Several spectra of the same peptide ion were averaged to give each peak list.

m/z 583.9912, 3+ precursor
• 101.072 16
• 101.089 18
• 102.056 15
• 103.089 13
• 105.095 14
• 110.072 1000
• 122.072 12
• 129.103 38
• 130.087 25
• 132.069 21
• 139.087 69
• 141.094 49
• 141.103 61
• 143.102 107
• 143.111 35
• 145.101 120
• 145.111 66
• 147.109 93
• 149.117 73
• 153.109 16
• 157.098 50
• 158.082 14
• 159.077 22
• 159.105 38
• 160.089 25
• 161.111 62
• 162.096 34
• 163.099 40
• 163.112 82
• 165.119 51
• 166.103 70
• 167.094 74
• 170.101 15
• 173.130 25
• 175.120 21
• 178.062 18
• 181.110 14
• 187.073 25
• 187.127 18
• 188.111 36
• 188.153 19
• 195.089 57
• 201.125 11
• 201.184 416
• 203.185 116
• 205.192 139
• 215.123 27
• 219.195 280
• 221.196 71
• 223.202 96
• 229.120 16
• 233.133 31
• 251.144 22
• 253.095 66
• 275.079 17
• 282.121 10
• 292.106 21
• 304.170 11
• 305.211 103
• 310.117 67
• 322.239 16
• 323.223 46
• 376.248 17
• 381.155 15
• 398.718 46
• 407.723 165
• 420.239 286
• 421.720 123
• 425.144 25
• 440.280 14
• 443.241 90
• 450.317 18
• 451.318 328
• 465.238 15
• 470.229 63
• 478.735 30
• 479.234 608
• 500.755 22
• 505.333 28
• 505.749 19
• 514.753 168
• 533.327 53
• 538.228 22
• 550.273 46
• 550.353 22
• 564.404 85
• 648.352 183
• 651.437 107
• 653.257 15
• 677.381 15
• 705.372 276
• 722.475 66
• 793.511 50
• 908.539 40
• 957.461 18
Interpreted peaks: y(1) 451.318, y(2) 564.404, y(3) 651.437, y(4) 722.475, y(5) 793.511, y(6) 908.539, b(1) 420.239, b(2) 533.327, b(3) 648.352, b(4) 705.372, b(5) 2+ 421.720, b(6) 957.461, b(6) 2+ 479.234, b(7) 2+ 514.753, b(8) 2+ 550.273, b(6)-H2O 2+ 470.229, b(7)-H2O 2+ 505.749, a(2) 505.333, a(4) 677.381, int AS 159.077, int GH-CO 167.094, int SI-CO 173.130, int DA 187.073, int GH 195.089, int SI 201.125, int ID 229.120, int HD 253.095, int DGH 310.117, int GHDA 381.155, int DGHD 425.144, immonium H 110.072, intact tag 305.211
Putative peptide: [iTRAQ8plex]-DIDGHDAASIK[iTRAQ8plex]
Confidence in the match: 0.99
Lower-ranked matches: n/a
Mods: an iTRAQ 8-plex tag on the N-terminus and an iTRAQ 8-plex tag on K11 | Chemical formula: C61[13C]14H124N20[15N]2O25 | Calculated mass: 1748.9518 Da | Share of listed intensity explained: 55% | Protein match: Transketolase 1 (tktA, P27302)

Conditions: The sample comes from Escherichia coli. Precursor fragmentation: HCD.